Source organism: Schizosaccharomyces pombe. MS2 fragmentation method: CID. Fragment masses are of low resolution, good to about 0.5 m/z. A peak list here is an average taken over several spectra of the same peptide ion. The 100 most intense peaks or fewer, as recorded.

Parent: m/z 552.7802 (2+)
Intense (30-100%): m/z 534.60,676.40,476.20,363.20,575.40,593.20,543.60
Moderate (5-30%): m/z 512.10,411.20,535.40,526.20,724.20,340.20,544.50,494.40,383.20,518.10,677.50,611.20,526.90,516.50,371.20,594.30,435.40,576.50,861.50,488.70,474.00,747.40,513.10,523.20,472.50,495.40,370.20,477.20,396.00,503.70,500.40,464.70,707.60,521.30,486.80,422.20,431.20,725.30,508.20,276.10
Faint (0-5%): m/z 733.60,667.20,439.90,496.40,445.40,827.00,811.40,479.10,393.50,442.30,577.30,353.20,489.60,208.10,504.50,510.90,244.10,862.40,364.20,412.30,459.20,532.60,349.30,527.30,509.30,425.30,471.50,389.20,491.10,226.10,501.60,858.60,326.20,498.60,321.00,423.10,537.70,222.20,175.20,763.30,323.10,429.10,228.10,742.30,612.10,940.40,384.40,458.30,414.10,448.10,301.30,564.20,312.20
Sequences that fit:
  ENNATVLSEK [almost certain]
Calculated monoisotopic mass: 1103.5459 Da | Explained intensity: 43% | Source protein: Myosin type-2 heavy chain 1 (myo2, Q9USI6) | Position in protein: 964-973 | Taxon: Schizosaccharomyces pombe
Assigned peaks: 276.10 y2, 363.20 y3, 476.20 y4, 575.40 y5, 676.40 y6, 747.40 y7, 861.50 y8, 244.10 b2, 429.10 b4, 742.30 b7, 458.30 y4-H2O, 226.10 b2-H2O, 340.20 b3-H2O, 411.20 b4-H2O, 512.10 b5-H2O, 611.20 b6-H2O, 811.40 b8-H2O, 940.40 b9-H2O, 543.60 precursor-H2O^2+, 364.20 y3 13C, 477.20 y4 13C, 513.10 b5-H2O 13C, 576.50 y5 13C, 612.10 b6-H2O 13C, 677.50 y6 13C, 862.40 y8 13C